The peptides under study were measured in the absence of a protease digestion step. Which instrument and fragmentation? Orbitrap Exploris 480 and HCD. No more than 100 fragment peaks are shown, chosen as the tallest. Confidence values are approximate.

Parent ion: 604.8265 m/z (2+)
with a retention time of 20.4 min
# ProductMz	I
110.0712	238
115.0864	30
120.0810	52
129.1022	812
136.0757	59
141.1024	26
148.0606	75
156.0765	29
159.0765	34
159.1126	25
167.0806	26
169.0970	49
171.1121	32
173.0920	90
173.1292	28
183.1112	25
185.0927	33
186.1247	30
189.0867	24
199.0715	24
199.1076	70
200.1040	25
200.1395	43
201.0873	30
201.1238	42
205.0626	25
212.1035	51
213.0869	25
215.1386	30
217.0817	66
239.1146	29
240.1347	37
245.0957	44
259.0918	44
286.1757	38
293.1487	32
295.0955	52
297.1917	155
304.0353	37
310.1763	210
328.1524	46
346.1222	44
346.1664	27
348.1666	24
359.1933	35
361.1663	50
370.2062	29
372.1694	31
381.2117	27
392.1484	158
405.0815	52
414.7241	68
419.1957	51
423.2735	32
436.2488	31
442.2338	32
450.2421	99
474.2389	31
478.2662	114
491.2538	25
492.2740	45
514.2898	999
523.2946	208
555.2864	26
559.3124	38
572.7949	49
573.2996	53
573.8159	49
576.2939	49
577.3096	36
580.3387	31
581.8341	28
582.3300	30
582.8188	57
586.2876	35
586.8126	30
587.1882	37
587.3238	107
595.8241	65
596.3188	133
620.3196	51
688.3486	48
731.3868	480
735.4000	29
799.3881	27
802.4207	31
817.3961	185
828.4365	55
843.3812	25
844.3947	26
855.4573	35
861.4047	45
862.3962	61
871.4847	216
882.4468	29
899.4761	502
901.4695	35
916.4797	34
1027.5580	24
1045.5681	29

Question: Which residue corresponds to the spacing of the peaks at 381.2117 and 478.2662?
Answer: The separation is 97.0545, consistent with proline (P) at residue mass 97.0528.

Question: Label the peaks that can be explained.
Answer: 514.2898 (b9++) | 899.4761 (b8) | 731.3868 (b6) | 871.4847 (a8) | 310.1763 (y2) | 297.1917 (int(KPA)) | 596.3188 (precursor-NH3++) | 478.2662 (y4) | 450.2421 (b8++) | 414.7241 (b7++) | 595.8241 (precursor-H2O++) | 136.0757 (immonium Y) | 828.4365 (b7) | 361.1663 (b3) | 293.1487 (y2-NH3) | 735.4000 (y6) | 882.4468 (b8-NH3) | 381.2117 (y3) | 205.0626 (b2)

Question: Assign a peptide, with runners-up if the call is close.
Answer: {"TCRLEKPAKY": 0.99}

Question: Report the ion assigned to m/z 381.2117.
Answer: The peak at m/z 381.2117 comes from y3, that is, the last 3 residues (AKY), charge 1+.

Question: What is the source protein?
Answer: Glyceraldehyde-3-phosphate dehydrogenase (GAPDH, P04406, Homo sapiens), residues 246 to 255.

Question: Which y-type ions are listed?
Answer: y2, y3, y4 and y6.

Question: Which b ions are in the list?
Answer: b2, b3, b6, b7, b8 and b9.